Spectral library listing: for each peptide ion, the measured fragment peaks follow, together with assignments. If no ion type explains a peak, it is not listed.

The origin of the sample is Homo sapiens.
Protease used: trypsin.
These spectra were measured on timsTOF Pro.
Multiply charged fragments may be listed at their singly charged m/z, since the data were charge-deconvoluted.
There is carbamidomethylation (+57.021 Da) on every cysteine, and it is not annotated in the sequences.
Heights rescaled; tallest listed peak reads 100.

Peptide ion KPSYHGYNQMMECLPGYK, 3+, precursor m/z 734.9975
310.1730 2 y2
417.2001 1 b7++
464.2505 9 y4
465.7050 1 b8-NH3++
474.2216 2 b8++
577.3340 2 y5
866.3998 8 y7
997.4476 16 y8
1075.4940 19 b9
1128.4890 1 y9
1206.5397 18 b10
1337.5804 6 b11
1466.6189 5 b12
1739.7413 5 b14
2074.8762 4 y17
2202.9778 100 prec
Confidence in the match: 99%